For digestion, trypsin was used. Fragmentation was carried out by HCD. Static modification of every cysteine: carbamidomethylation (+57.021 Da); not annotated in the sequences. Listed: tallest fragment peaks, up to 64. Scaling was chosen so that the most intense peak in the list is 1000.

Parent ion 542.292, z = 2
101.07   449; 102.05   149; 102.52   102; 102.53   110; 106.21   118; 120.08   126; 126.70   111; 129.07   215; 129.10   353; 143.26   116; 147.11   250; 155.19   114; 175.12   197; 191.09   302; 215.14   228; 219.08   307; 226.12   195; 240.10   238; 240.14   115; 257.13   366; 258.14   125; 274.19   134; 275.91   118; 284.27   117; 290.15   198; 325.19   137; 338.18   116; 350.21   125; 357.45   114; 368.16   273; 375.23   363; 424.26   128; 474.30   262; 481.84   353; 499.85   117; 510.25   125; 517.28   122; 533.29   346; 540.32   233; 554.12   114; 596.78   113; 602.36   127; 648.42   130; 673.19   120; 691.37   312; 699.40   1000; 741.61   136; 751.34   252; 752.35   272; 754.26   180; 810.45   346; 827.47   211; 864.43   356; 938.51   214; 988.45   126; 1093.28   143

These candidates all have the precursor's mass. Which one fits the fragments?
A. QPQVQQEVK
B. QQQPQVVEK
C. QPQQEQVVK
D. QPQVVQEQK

The answer is QQQPQVVEK, option B. Matching b and y ions: 3 for A, 8 for B, 3 for C and 2 for D.

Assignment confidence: 0.99
Matched peaks: y6 699.40; a1 101.07; b2 257.13; y3 375.23; y1-18 129.10; parent-18^2+ 533.29; y7-17 810.45; b6-18 691.37; b3-17 368.16; y4 474.30; y1 147.11; b2-17 240.10; y8-17 938.51; y7 827.47; Imm-E 102.05; PQV internal 325.19; PQVV internal 424.26; y5 602.36; y6^2+ 350.21; y2-18 258.14